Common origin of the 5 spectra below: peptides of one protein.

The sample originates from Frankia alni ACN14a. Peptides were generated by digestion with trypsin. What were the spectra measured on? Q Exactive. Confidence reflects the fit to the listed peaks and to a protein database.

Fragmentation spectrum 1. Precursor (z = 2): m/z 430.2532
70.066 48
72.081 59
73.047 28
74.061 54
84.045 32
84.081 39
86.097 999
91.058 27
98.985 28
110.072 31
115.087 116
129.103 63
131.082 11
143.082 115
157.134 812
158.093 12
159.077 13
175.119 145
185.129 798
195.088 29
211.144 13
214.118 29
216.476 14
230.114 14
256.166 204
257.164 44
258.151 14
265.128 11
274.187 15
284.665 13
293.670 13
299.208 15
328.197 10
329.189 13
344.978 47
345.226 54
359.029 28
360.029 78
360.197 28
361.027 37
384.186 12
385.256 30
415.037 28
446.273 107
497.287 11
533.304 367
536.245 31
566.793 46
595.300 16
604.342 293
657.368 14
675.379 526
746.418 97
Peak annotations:
mz,ion
86.097,immonium L/I
157.134,a_2
185.129,b_2
675.379,y_7
533.304,y_5
604.342,y_6
256.166,b_3
175.119,y_1
115.087,internal AA-CO
143.082,internal AA
446.273,y_4
746.418,y_8
72.081,immonium V
345.226,y_3
74.061,immonium T
257.164,y_2-NH3
214.118,internal AAA
274.187,y_2
258.151,y_5-H2O²⁺
657.368,y_7-H2O
230.114,internal AAS
329.189,y_7-H2O²⁺
159.077,internal AS
293.670,y_6-H2O²⁺
158.093,y_1-NH3
131.082,internal AS-CO
328.197,y_3-NH3
Top candidate: LAAASTAVR
Probability: 99%

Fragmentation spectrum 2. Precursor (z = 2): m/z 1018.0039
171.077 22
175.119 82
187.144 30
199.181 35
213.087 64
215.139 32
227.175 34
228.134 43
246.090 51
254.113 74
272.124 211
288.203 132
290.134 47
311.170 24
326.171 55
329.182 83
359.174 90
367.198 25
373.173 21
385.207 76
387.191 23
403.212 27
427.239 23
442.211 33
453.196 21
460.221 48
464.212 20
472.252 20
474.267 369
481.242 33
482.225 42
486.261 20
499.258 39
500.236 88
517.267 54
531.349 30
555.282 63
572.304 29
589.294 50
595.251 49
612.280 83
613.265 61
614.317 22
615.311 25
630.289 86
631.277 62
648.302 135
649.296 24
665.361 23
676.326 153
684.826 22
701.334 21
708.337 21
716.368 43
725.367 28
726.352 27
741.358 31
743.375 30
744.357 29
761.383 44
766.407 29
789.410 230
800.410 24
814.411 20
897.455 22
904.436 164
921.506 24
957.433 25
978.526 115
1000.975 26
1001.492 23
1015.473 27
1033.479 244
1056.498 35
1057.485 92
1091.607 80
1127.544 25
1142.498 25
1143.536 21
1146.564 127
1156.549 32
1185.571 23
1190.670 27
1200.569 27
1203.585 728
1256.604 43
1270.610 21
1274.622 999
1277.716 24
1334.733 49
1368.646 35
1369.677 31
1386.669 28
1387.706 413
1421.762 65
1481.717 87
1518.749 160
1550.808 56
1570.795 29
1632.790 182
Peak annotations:
mz,ion
1274.622,y_12
1203.585,y_11
1387.706,y_13
474.267,y_4
1033.479,y_9
789.410,y_7
272.124,b_3-H2O
1632.790,y_15
904.436,y_8
1518.749,y_14
676.326,y_6
648.302,b_6
288.203,y_2
1146.564,y_10
359.174,internal LNM
500.236,b_5-NH3
630.289,b_6-H2O
329.182,internal TLN
175.119,y_1
385.207,b_4-H2O
631.277,b_6-NH3
517.267,b_5
246.090,internal NM
589.294,y_5
460.221,internal TLNM
290.134,b_3
761.383,b_7
1256.604,y_12-H2O
228.134,internal LN
215.139,internal TL
743.375,b_7-H2O
187.144,internal TL-CO
744.357,b_7-NH3
1015.473,y_9-H2O
311.170,internal TLN-H2O
1185.571,y_11-H2O
171.077,b_2-H2O
373.173,internal ISDG
814.411,b_8-H2O
Top candidate: STTLNMIAGLEDISDGELR
Probability: 99%
Apparently also in the isolation window: LDTGVESGSVIGGAFDSLLAK, 2+, precursor 1018.53. Ions: y_5 531.349, y_9 921.506, y_10 978.526, y_11 1091.607, y_12 1190.670, y_13 1277.716, y_14 1334.733, y_15 1421.762, y_16 1550.808

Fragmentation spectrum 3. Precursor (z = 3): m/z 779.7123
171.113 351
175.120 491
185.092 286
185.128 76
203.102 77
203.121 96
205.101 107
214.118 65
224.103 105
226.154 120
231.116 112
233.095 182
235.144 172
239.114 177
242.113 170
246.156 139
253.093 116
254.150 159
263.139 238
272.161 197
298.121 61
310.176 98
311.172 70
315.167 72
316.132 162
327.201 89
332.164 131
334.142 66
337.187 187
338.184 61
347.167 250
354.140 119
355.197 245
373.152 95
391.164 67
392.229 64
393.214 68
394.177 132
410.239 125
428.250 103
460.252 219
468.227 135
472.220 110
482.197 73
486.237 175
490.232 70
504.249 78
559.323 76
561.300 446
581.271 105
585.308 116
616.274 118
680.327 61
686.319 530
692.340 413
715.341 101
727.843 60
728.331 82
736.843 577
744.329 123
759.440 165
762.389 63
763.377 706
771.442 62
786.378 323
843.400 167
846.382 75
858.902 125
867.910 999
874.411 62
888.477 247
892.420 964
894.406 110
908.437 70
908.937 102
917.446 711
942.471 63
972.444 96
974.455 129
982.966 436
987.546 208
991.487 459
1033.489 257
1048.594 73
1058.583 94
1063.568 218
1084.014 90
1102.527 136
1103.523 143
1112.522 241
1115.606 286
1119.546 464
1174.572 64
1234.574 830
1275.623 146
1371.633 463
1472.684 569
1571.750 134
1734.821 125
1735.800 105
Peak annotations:
mz,ion
867.910,y_15²⁺
892.420,y_8
1234.574,y_11
917.446,y_16²⁺
763.377,y_7
736.843,y_13²⁺
1472.684,y_13
686.319,y_12²⁺
175.120,y_1
1119.546,y_10
1371.633,y_12
991.487,y_9
561.300,y_5
982.966,y_17²⁺
692.340,y_6
171.113,b_2
786.378,y_14²⁺
185.092,internal TT-H2O
1033.489,y_18²⁺
347.167,y_3
355.197,b_4-H2O
1112.522,y_20²⁺
263.139,internal VY
460.252,y_4
272.161,b_3
233.095,internal TM
239.114,internal TH
486.237,b_5-H2O
235.144,internal VY-CO
316.132,internal TTM-H2O
254.150,b_3-H2O
1103.523,y_20-H2O²⁺
1102.527,y_10-NH3
1571.750,y_14
394.177,internal MVY
332.164,internal TMV
974.455,y_9-NH3
858.902,y_15-H2O²⁺
1734.821,y_15
354.140,internal THD
585.308,b_6-H2O
253.093,internal HD
231.116,internal MV
205.101,internal TM-CO
908.937,y_16-NH3²⁺
203.121,internal MV-CO
1084.014,y_19²⁺
728.331,y_13-NH3²⁺
504.249,b_5
203.102,internal TT
482.197,internal THDQ
908.437,y_16-H2O²⁺
391.164,internal GTTM
334.142,internal TTM
874.411,y_8-H2O
338.184,internal VTH
727.843,y_13-H2O²⁺
Top candidate: LGTTMVYVTHDQVEAMTLGDR
Probability: 99%

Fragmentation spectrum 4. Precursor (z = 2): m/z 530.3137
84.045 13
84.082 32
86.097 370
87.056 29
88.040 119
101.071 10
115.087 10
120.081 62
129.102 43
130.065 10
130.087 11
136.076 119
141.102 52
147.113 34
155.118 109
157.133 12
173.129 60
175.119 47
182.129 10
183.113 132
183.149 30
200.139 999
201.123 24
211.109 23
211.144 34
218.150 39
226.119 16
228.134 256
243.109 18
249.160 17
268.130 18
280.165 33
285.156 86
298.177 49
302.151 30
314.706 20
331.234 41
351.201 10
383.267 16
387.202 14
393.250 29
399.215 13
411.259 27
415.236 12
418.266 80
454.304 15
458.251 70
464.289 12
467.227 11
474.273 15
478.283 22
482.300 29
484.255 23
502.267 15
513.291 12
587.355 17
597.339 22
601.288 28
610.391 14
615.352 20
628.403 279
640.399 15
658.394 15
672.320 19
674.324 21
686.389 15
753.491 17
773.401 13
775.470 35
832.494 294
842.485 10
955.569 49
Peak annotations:
mz,ion
200.139,a_2
86.097,immonium L/I
832.494,y_8
628.403,y_6
228.134,b_2
285.156,b_3
418.266,y_4
120.081,immonium F
298.177,internal PLS
129.102,y_1-H2O
331.234,y_3
218.150,y_2
775.470,y_7
147.113,y_1
211.144,internal PL
280.165,internal PLS-H2O
84.082,immonium K-NH3
183.149,internal PL-CO
302.151,internal GFP
482.300,internal PLSLA
87.056,a_1
411.259,internal PLSL
201.123,y_2-NH3
211.109,b_2-NH3
314.706,y_6²⁺
268.130,b_3-NH3
610.391,y_6-H2O
464.289,y_9-H2O²⁺
415.236,internal IGFP
130.087,y_1-NH3
842.485,b_8
Top candidate: NIGFPLSLAK
Probability: 99%

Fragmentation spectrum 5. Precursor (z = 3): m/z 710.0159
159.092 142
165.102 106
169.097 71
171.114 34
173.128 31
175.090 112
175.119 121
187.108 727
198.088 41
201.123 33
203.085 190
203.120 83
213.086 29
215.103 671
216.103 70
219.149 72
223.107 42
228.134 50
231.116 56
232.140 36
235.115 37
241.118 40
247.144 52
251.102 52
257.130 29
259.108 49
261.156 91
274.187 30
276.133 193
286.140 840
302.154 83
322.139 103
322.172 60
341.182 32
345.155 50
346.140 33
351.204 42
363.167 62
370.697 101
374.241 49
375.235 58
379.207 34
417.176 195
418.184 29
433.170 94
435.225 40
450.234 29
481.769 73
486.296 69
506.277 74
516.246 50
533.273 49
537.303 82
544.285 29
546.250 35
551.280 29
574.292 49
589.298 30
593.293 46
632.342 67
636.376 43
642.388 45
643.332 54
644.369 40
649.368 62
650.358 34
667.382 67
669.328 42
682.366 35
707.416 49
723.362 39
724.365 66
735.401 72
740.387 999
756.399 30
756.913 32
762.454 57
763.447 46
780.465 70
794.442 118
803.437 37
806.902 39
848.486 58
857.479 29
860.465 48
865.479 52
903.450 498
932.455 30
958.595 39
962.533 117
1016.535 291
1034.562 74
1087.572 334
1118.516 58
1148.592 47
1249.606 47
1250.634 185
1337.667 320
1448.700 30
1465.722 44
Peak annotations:
mz,ion
740.387,y_6
286.140,b_3
187.108,a_2
215.103,b_2
903.450,y_7
1087.572,y_9
1337.667,y_11
1016.535,y_8
417.176,b_4
276.133,internal FQ
203.085,internal AM
1250.634,y_10
175.119,y_1
175.090,internal AM-CO
322.139,internal SYA
370.697,y_6²⁺
302.154,internal VAM
203.120,internal MV-CO
506.277,y_4
219.149,internal VF-CO
724.365,y_12-H2O²⁺
363.167,internal FQS
322.172,y_5²⁺
375.235,y_3
231.116,internal MV
643.332,y_5
247.144,internal VF
251.102,internal SY
345.155,internal FQS-H2O
516.246,b_5
1465.722,y_12
223.107,internal SY-CO
435.225,internal SYAL
806.902,y_13²⁺
723.362,y_6-NH3
171.114,internal VA
201.123,internal TV
173.128,internal TV-CO
274.187,y_2
1448.700,y_12-NH3
544.285,y_9²⁺
Top candidate: DVAMVFQSYALYPHMTVR
Probability: 99%
Apparently also in the isolation window: QPGLATVLVGDDPASAVYIGGK, 3+, precursor 710.05. Ions: y_3 261.156, y_4 374.241, y_5 537.303, y_6 636.376, b_8 780.465, y_8 794.442, y_9 865.479, y_10 962.533, y_13 1249.606

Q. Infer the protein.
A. Sugar transport protein (ABC superfamily, atp_bind) (N-terminal) putative phenotypic repressor of mal operon (C-terminal) (FRAAL3762, Q0RJA7).

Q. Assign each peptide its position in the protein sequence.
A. STTLNMIAGLEDISDGELR (44-62), DVAMVFQSYALYPHMTVR (77-94), NIGFPLSLAK (96-105), LGTTMVYVTHDQVEAMTLGDR (184-204), LAAASTAVR (378-386).

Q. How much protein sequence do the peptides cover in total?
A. 77 of 415 residues (19%).